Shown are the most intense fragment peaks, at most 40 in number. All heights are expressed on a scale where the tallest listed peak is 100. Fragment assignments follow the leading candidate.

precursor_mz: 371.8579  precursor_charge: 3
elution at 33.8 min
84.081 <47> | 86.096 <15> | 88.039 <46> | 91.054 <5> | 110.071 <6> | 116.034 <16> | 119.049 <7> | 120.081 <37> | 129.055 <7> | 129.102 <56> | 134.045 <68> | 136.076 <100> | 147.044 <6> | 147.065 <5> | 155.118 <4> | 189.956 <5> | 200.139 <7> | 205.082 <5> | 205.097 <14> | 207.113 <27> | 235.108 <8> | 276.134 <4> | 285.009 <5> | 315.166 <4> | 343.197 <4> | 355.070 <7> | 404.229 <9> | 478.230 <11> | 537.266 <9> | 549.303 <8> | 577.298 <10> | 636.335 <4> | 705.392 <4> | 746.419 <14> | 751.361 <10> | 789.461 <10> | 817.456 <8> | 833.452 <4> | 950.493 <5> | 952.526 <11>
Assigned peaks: 136.08 -> imm Y, 134.05 -> y1, 84.08 -> imm K-NH3, 88.04 -> imm D, 120.08 -> imm F, 207.11 -> a2, 116.03 -> y1-H2O, 205.10 -> internal FG, 478.23 -> b4, 577.30 -> b5, 751.36 -> y7, 404.23 -> internal KFGA, 537.27 -> y5, 235.11 -> b2, 549.30 -> a5, 200.14 -> internal AK, 950.49 -> y9, 205.08 -> y2, 705.39 -> b6, 343.20 -> internal KDV, 636.34 -> y6, 276.13 -> internal FGA, 315.17 -> internal AKD
Proposed sequence: YAKDVKFGAD
Match confidence: very high
Other candidates: none found
Calculated mass: 1112.5502 Da; Intensity explained: 72%; Bond coverage: 8 of 9; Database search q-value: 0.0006; Order not fixed by the main ion series: F7-G8

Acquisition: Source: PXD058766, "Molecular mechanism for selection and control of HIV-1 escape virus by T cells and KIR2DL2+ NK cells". Species listed for the study: Homo sapiens and Human immunodeficiency virus 1. Sample conditions: strain: CD4.221-C*12:02; material: B lymphoblastoid cells; treatment: HIV-1 NL4-3 PolV472A infection; genotype: virus Pol V472A mutant; time: 3 days post infection; extract: HLA class I peptides (W6/32 immunoprecipitation); fraction: odd fraction pool. Undigested sample; no protease applied. Instrument of acquisition: Q Exactive HF.